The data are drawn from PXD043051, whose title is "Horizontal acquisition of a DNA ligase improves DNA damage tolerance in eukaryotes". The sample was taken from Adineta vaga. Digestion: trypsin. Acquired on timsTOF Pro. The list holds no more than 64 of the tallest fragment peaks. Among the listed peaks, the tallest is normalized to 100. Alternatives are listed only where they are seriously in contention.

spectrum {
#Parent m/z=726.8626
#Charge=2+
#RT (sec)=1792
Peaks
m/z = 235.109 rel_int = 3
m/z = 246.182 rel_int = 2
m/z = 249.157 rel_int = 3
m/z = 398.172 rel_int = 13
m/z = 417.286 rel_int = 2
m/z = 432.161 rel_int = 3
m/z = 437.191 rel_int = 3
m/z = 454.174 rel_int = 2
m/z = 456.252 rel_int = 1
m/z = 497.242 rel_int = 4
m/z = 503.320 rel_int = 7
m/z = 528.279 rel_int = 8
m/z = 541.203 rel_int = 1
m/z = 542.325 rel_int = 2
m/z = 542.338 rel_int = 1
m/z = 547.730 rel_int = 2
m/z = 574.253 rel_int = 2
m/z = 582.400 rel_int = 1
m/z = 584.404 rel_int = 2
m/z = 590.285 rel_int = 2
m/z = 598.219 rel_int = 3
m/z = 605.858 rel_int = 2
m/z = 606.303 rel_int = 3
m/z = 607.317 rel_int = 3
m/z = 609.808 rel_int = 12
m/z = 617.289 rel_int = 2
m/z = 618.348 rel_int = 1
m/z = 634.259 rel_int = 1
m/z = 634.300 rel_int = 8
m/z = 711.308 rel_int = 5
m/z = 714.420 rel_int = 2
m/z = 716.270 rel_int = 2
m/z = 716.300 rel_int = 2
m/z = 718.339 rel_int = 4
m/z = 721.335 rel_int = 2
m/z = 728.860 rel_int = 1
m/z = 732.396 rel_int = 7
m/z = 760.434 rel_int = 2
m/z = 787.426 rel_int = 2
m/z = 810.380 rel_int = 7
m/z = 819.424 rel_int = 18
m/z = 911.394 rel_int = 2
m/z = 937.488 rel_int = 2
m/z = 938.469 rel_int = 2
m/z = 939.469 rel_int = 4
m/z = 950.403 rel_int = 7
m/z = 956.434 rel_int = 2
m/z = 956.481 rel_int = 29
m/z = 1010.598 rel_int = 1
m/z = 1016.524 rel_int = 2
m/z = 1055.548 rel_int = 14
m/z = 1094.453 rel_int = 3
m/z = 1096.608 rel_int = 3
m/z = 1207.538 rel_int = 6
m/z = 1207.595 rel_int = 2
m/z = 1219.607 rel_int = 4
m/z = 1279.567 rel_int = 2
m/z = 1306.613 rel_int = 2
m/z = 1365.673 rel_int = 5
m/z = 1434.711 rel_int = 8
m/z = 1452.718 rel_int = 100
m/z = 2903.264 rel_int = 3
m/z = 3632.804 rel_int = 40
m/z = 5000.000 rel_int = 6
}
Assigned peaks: 246.18 y2, 503.32 y5, 618.35 y6, 732.40 y7, 819.42 y8, 956.48 y9, 1055.55 y10, 528.28 y10^2, 609.81 y11^2, 1365.67 y12, 235.11 b2, 398.17 b3, 497.24 b4, 634.30 b5, 721.34 b6, 950.40 b8, 1094.45 b10, 547.73 b10^2, 1207.54 b11, 1306.61 b12, 938.47 y9-H2O, 939.47 y9-NH3, 606.30 a5, 718.34 prec-NH3^2, 1452.72 prec
Peptide call: SFYVHSNDSGLVK
Estimated probability: 99%
Molecular formula: C65H97N17O21
Share of listed intensity explained: 66%
Backbone bonds with an ion: 11 of 12
Neutral mass: 1451.711 Da
Stretches of unproven order: S9-G10